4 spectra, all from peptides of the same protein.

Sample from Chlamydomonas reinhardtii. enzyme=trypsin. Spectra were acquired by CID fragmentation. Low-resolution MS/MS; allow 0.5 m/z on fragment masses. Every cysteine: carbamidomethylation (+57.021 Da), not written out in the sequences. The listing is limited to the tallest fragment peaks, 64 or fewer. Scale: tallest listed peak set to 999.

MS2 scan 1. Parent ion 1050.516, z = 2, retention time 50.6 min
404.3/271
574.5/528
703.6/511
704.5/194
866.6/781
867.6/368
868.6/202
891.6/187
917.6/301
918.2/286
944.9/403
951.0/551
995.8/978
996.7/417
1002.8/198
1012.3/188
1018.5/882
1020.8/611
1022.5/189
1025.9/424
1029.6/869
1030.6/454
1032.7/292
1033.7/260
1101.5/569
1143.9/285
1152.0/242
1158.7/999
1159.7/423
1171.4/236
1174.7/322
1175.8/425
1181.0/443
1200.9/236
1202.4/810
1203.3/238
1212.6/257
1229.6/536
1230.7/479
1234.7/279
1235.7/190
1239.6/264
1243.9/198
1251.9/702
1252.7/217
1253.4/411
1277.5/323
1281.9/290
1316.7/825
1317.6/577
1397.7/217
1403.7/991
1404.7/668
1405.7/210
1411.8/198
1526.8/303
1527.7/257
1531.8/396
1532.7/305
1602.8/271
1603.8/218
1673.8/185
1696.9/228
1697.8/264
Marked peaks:
ion	m/z
y_3	404.3
y_5	574.5
y_6	703.6
y_6 iso1	704.5
y_7	866.6
y_7 iso1	867.6
y_8	1029.6
y_8 iso1	1030.6
y_9	1158.7
y_9 iso1	1159.7
y_10-NH3	1212.6
y_10	1229.6
y_10 iso1	1230.7
b_12	1234.7
b_12 iso1	1235.7
y_11	1316.7
y_11 iso1	1317.6
b_13	1397.7
y_12	1403.7
y_12 iso1	1404.7
b_14	1526.8
b_14 iso1	1527.7
y_13	1531.8
y_13 iso1	1532.7
y_14	1602.8
y_14 iso1	1603.8
y_15	1673.8
b_16	1696.9
b_16 iso1	1697.8
Rank 1: LALEAAQSSAEYYEGLTQR
Certainty: 99%
Not ruled out: -

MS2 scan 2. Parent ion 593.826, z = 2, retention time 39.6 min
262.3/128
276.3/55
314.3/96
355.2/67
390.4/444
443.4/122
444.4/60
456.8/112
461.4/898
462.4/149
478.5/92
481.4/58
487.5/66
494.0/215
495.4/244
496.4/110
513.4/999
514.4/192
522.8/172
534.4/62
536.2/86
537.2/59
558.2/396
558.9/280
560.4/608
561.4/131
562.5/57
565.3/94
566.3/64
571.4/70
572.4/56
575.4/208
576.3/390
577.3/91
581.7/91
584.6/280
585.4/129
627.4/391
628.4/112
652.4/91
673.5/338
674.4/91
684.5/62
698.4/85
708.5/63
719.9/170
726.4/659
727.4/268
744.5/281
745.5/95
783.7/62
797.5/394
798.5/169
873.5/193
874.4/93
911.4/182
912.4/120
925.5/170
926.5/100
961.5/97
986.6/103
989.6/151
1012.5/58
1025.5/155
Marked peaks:
ion	m/z
y_2	262.3
b_3	314.3
y_3	390.4
y_4	461.4
y_4 iso1	462.4
y_9²⁺	494.0
y_10²⁺	558.2
y_5	560.4
y_5 iso1	561.4
b_6	627.4
b_6 iso1	628.4
y_6	673.5
y_6 iso1	674.4
b_7-H2O	708.5
b_7	726.4
y_7	744.5
y_7 iso1	745.5
b_8	797.5
b_8 iso1	798.5
y_8	873.5
y_8 iso1	874.4
b_9	925.5
b_9 iso1	926.5
y_9	986.6
b_10	1012.5
Rank 1: AELEALVAQSR
Certainty: 99%
Not ruled out: -

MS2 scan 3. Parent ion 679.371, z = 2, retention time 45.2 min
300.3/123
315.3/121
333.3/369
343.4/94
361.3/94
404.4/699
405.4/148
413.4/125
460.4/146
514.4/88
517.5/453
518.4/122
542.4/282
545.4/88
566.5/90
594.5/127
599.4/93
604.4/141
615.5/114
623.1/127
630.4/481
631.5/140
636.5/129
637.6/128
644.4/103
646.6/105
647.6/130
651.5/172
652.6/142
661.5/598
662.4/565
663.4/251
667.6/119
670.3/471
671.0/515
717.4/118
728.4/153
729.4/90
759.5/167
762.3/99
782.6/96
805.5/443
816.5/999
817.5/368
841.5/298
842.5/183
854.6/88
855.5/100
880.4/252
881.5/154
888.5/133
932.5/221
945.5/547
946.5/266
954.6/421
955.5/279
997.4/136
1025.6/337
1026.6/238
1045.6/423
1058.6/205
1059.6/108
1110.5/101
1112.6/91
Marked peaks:
ion	m/z
b_3	300.3
y_3-H2O	315.3
y_3	333.3
y_4	404.4
y_4 iso1	405.4
b_4	413.4
a_5	514.4
y_5	517.5
y_5 iso1	518.4
b_5	542.4
y_11²⁺	594.5
b_6	599.4
y_6	630.4
y_6 iso1	631.5
prec-H2O²⁺	670.3
b_7	728.4
b_7 iso1	729.4
y_7	759.5
y_8	816.5
y_8 iso1	817.5
b_8	841.5
b_8 iso1	842.5
y_9	945.5
y_9 iso1	946.5
b_9	954.6
b_9 iso1	955.5
b_10	1025.6
b_10 iso1	1026.6
y_10	1058.6
y_10 iso1	1059.6
b_11	1112.6
Rank 1: VAELEGELIASAR
Certainty: 99%
Not ruled out: -

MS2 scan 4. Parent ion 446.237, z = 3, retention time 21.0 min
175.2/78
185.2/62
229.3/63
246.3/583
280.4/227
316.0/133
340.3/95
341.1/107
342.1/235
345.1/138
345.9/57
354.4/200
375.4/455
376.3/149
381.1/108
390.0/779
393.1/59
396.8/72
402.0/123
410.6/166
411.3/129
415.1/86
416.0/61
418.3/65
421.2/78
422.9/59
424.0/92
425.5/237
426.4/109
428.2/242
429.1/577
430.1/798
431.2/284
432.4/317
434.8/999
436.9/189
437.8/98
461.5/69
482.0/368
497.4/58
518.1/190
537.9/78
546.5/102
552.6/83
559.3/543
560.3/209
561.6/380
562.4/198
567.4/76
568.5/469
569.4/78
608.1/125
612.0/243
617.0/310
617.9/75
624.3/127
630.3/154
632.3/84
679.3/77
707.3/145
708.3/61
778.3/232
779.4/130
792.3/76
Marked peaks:
ion	m/z
y_1	175.2
y_2	246.3
y_5²⁺	280.4
y_6²⁺	316.0
b_7²⁺	354.4
y_3	375.4
y_3 iso1	376.3
b_8²⁺	390.0
y_4-H2O	428.2
y_8²⁺	430.1
b_10²⁺	482.0
b_11²⁺	546.5
y_5	559.3
y_5 iso1	560.3
y_6	630.3
b_7	707.3
b_7 iso1	708.3
b_8	778.3
b_8 iso1	779.4
Rank 1: AQHAAEVALAEAR
Certainty: 99%
Not ruled out: -

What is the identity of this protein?
GRIP domain-containing protein (CHLRE_09g398808v5, A0A2K3DEU8).